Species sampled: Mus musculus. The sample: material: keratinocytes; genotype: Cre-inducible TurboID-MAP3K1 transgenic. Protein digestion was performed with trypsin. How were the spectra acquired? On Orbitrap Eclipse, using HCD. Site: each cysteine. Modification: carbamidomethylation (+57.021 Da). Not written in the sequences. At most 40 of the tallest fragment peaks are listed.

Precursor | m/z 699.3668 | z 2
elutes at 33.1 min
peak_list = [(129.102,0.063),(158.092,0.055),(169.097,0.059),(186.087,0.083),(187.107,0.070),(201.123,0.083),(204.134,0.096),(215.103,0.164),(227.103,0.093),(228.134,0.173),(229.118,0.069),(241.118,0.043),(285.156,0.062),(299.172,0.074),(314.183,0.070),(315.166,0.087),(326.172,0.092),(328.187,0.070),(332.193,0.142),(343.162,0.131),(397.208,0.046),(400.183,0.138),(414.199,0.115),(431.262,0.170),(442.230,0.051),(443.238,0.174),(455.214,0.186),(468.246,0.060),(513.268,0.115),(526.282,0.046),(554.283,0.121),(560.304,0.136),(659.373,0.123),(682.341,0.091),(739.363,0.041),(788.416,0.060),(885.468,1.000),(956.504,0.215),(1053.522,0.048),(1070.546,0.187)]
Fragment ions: 204.134 (y2); 332.193 (y3); 431.262 (y4); 560.304 (y5); 659.373 (y6); 788.416 (y7); 885.468 (y8); 443.238 (y8^2+); 956.504 (y9); 1070.546 (y10); 215.103 (b2); 328.187 (b3); 442.230 (b4); 513.268 (b5); 739.363 (b7); 129.102 (y1-H2O); 314.183 (y3-H2O); 315.166 (y3-NH3); 1053.522 (y10-NH3); 187.107 (a2); 158.092 (NA-CO internal); 169.097 (AP internal); 186.087 (NA internal); 201.123 (DI-CO internal); 227.103 (PE internal); 228.134 (IN internal); 229.118 (DI internal); 285.156 (VQG internal); 299.172 (INA internal); 326.172 (PEV internal); 343.162 (DIN internal); 397.208 (APEV internal); 414.199 (DINA internal); 455.214 (PEVE internal); 554.283 (PEVEV internal); 682.341 (PEVEVQ internal)
Candidate sequences:
* VDINAPEVEVQGK - 0.99
Modifications: none; Formula: C60H100N16O22; Calculated monoisotopic mass: 1396.7198 Da; Precursor mass error: -0.5 ppm; Share of listed intensity explained: 94%; Bond coverage: 10 of 12; From protein: AHNAK nucleoprotein (Ahnak, E9Q616); Protein's organism: Mus musculus; Order taken from the database: V1-D2, G12-K13